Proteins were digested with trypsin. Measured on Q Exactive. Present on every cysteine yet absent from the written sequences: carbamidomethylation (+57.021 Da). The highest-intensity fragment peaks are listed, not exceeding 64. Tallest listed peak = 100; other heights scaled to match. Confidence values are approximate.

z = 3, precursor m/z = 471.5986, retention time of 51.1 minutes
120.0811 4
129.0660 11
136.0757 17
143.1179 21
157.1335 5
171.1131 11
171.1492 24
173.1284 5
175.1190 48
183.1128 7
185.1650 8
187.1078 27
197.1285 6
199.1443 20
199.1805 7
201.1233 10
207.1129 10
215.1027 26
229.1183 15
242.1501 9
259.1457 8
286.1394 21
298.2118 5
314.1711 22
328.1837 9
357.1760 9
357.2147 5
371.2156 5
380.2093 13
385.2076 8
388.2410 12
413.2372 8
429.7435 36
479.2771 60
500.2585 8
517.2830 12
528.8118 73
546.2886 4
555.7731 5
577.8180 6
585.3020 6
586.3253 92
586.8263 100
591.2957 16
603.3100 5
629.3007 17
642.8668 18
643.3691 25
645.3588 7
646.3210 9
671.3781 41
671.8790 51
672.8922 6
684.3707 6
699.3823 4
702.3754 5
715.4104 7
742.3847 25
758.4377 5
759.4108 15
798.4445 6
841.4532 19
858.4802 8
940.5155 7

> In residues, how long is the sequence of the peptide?
Residue count: 13.

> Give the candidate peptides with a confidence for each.
AGLDVVVLEEGRR (confidence 0.99)

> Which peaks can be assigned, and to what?
129.0660 b2
143.1179 internal GL-CO
171.1131 internal GL
171.1492 internal VV-CO
175.1190 y1
187.1078 internal DV-CO
199.1443 internal VV
201.1233 internal LD-CO
215.1027 internal DV
229.1183 internal LD
242.1501 b3
259.1457 y4^2
286.1394 internal GLD
298.2118 internal VVV
314.1711 internal DVV
328.1837 internal LDV
357.1760 b4
371.2156 y3-NH3
380.2093 y6^2
385.2076 internal GLDV
388.2410 y3
413.2372 internal DVVV
429.7435 y7^2
479.2771 y8^2
500.2585 y4-NH3
517.2830 y4
528.8118 y9^2
577.8180 y10-NH3^2
586.3253 y10^2
586.8263 y10^2 M+1
629.3007 y5-NH3
642.8668 y11^2
643.3691 y11^2 M+1
646.3210 y5
671.3781 y12^2
671.8790 y12^2 M+1
742.3847 y6-NH3
759.4108 y6
841.4532 y7-NH3
858.4802 y7
940.5155 y8-NH3